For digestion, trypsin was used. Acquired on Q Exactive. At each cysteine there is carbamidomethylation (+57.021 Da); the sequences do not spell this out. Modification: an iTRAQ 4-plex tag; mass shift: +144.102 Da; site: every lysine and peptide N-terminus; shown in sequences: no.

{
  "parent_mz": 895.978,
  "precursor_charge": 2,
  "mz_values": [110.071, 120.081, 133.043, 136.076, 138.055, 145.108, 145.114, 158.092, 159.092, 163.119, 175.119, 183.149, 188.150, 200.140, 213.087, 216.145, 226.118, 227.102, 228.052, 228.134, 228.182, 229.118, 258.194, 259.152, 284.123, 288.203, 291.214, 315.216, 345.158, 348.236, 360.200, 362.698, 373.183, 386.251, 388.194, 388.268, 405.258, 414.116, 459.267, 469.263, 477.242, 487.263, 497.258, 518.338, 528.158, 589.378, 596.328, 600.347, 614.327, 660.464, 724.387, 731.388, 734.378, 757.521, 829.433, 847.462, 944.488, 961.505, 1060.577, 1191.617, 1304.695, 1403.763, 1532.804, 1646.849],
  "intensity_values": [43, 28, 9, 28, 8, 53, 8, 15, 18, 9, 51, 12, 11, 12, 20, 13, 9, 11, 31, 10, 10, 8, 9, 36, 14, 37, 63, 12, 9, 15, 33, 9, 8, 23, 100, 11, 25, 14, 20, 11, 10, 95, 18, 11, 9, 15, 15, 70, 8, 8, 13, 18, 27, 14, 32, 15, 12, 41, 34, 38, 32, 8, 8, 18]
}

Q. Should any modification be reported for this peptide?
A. Modifications to report: none.

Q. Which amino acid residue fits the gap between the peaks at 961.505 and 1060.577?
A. Taking the difference yields 99.072, in agreement with valine (V), residue mass 99.068.

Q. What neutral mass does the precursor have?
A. With 1.00728 as the proton mass, (m/z − 1.00728) × 2 = 1789.941 Da.

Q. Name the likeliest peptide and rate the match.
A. NEVLMVNIGSLSTGGR [confident, 99%]

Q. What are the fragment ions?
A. 175.119 [y1+ +R] | 477.242 [y5+] | 734.378 [y8+ +GSL] | 847.462 [y9+ +I] | 961.505 [y10+ +N] | 1060.577 [y11+ +V] | 1191.617 [y12+ +M] | 1304.695 [y13+ +L] | 1403.763 [y14+ +V] | 1532.804 [y15+ +E] | 259.152 [b1+ +N] | 388.194 [b2+ +E] | 487.263 [b3+ +V] | 600.347 [b4+ +L] | 731.388 [b5+ +M] | 158.092 [y1-NH3+] | 373.183 [y4-NH3+] | 360.200 [a2+] | 459.267 [a3+] | 200.140 [internal NI-CO] | 228.134 [internal NI] | 229.118 [internal EV] | 345.158 [internal MVN] | 145.108 [tag ion]